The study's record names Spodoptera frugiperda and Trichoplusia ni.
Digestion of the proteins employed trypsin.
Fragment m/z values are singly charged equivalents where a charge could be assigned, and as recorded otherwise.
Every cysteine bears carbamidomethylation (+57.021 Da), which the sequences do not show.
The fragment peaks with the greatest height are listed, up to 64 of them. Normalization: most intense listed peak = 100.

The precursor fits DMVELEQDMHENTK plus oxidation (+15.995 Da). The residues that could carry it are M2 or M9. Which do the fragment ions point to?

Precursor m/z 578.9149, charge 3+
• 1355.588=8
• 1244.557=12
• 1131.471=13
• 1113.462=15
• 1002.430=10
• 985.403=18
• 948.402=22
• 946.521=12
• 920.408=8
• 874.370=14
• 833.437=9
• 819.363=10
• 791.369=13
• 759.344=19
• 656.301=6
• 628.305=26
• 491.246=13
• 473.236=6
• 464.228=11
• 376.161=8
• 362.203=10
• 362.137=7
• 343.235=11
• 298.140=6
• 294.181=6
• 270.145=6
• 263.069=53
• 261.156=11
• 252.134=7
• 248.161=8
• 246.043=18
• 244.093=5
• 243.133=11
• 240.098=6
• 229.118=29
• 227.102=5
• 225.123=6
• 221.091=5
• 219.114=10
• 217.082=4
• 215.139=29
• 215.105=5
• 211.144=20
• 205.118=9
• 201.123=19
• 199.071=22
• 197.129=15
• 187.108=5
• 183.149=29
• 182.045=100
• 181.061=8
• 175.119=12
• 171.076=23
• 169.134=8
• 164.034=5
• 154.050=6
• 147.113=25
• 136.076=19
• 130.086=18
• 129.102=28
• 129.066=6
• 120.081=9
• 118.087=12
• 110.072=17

The site is M2: DM(ox)VELEQDMHENTK. Agreement with b2 at 263.069, y6 at 759.344 and y7 at 874.370 is found for M2 but not for M9.

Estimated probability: 99%
Peak assignments:
- y1, 147.113
- y2, 248.161
- y3, 362.203
- y4, 491.246
- y5, 628.305
- y6, 759.344
- y7, 874.370
- y8, 1002.430
- y9, 1131.471
- y10, 1244.557
- b2, 263.069
- b3, 362.137
- y1-H2O, 129.102
- y1-NH3, 130.086
- y4-H2O, 473.236
- y8-NH3, 985.403
- y9-H2O, 1113.462
- y11-H2O, 1355.588
- b2-CH4SO, 199.071
- b3-CH4SO, 298.140
- immonium H, 110.072